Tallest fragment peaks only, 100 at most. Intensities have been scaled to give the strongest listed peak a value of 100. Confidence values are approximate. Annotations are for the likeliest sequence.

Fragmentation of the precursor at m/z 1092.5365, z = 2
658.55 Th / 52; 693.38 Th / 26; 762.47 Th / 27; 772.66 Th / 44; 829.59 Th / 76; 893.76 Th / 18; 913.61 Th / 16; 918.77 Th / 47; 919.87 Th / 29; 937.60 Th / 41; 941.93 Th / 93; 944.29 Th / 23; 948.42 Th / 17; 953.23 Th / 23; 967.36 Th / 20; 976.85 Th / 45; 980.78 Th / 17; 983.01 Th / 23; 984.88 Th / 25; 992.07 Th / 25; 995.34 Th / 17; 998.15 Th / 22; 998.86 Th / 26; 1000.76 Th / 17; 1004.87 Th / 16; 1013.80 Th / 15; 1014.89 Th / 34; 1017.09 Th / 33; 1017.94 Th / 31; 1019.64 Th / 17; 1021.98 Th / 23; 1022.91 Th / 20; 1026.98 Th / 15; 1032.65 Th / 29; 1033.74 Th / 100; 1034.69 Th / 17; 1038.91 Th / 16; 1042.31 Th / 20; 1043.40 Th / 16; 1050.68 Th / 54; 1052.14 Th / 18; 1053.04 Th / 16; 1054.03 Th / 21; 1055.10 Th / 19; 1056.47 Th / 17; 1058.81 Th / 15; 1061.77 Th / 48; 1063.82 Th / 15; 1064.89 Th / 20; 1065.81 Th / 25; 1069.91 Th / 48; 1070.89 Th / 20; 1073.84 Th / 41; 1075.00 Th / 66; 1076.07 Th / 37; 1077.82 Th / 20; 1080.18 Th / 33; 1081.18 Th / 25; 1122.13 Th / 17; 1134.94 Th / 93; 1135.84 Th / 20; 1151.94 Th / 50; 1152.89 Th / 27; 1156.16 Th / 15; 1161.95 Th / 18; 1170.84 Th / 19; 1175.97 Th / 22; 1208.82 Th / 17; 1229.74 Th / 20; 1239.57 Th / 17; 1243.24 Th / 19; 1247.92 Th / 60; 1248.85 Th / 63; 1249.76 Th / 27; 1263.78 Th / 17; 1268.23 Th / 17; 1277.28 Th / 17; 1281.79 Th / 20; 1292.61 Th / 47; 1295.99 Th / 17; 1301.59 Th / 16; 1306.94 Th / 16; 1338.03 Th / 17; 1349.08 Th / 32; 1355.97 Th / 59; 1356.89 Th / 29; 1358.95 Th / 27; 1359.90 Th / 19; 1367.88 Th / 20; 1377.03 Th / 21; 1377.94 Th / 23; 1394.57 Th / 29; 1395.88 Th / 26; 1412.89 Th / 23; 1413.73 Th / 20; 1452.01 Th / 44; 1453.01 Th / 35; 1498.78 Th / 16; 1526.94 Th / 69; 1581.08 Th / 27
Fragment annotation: 658.55: y5, 772.66: y6 +N, 829.59: y7 +G, 976.85: y8 +F, 1033.74: y9 +G, 1134.94: y10 +T, 1247.92: y11 +I, 1452.01: y13 +GF, 1581.08: y14 +E, 937.60: b8, 1050.68: b9 +I, 1151.94: b10 +T, 1208.82: b11 +G, 1355.97: b12 +F, 1412.89: b13 +G, 1526.94: b14 +N, 1032.65: b9-18, 1034.69: y9+i, 1135.84: y10+i, 1152.89: b10+i, 1356.89: b12+i, 1413.73: b13+i, 1453.01: y13+i
Match: DIFDIEGFITGFGNPDWLK
Reliability: confident
Modified residues: none | Calculated mass: 2183.0575 Da | Intensity explained: 35% | Bond coverage: 9 of 18 | Source protein: Amidase domain-containing protein (SELMODRAFT_42040, D8SVN0) | Location: 58-76 | Organism: Selaginella moellendorffii | Residues whose order the peaks leave open: D1-I5, G7-F8, P15-K19

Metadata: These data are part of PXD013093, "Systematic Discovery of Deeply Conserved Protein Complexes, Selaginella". Sample: Selaginella moellendorffii. Sample conditions: run type: fraction series; material: green tissue; extract: native protein extract, size exclusion chromatography; fraction: SEC fraction 20. Digestion was done with trypsin. Spectrometer: Orbitrap Fusion Lumos. Low-resolution MS/MS; allow 0.5 m/z on fragment masses.